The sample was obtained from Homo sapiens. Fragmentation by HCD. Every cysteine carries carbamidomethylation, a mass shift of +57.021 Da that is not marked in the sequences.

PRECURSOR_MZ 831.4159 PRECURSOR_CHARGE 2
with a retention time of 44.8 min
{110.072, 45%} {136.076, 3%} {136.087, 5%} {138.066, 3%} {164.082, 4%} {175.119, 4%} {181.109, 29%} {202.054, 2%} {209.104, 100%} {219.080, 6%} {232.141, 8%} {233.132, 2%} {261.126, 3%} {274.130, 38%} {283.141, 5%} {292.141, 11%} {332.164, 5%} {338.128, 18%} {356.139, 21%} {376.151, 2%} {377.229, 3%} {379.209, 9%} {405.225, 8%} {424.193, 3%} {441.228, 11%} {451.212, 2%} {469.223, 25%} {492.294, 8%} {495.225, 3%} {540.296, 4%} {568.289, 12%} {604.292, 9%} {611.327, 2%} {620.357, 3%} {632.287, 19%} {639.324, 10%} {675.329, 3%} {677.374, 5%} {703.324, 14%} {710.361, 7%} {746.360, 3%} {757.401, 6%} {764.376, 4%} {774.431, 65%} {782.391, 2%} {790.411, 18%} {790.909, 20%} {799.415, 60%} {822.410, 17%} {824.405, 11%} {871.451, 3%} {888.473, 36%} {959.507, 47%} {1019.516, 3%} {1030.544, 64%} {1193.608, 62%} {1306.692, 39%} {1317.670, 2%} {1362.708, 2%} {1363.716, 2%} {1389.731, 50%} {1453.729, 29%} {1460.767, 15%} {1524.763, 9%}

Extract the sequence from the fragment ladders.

The precursor ion at m/z 831.4159 carries charge 2+, so its neutral mass is 1660.817 Da.

y ions, from the C-terminus, starting at water plus a proton (19.018):
y1 175.119: +156.101 = R
y2 232.141: +57.022 = G
y3 379.209: +147.068 = F
y4 492.294: +113.085 = L/I
y5 620.357: +128.063 = Q
y6 677.374: +57.017 = G
y7 774.431: +97.057 = P
y8 888.473: +114.042 = N
y9 959.507: +71.034 = A
y10 1030.544: +71.037 = A
y11 1193.608: +163.064 = Y
y12 1306.692: +113.084 = L/I
y13 1453.729: +147.037 = M(+15.99)
y14 1524.763: +71.034 = A
Last y -> MH+ (whole peptide): 137.06 = H

b series (read from the N-terminus; start 1.007, a proton):
b2 209.104: +208.097 = maybe A + H; order not shown
b3 356.139: +147.035 = M(+15.99)
b4 469.223: +113.084 = L/I
b5 632.287: +163.064 = Y
b6 703.324: +71.037 = A

Matched peptide: HAM[Oxidation]LYAANPGQLFGR. Calculated mass: 1660.814 Da. The steps do not tell L from I, so the letters chosen there are not shown by the ladders.

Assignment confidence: confident
Peaks accounted for:
175.119  y1
232.141  y2
379.209  y3
492.294  y4
620.357  y5
677.374  y6
774.431  y7
888.473  y8
959.507  y9
1030.544  y10
1193.608  y11
1306.692  y12
1453.729  y13
1524.763  y14
209.104  b2
356.139  b3
469.223  b4
632.287  b5
703.324  b6
757.401  y7-NH3
871.451  y8-NH3
1389.731  y13-CH4SO
1460.767  y14-CH4SO
292.141  b3-CH4SO
338.128  b3-H2O
405.225  b4-CH4SO
451.212  b4-H2O
568.289  b5-CH4SO
639.324  b6-CH4SO
710.361  b7-CH4SO
824.405  b8-CH4SO
181.109  a2
441.228  a4
604.292  a5
675.329  a6
799.415  parent-CH4SO++
822.410  parent-H2O++
219.080  internal AM[Oxidation]
233.132  internal M[Oxidation]L-CO
261.126  internal M[Oxidation]L
283.141  internal ANP
332.164  internal AM[Oxidation]L
424.193  internal M[Oxidation]LY
495.225  internal AM[Oxidation]LY
110.072  Imm-H
136.076  Imm-Y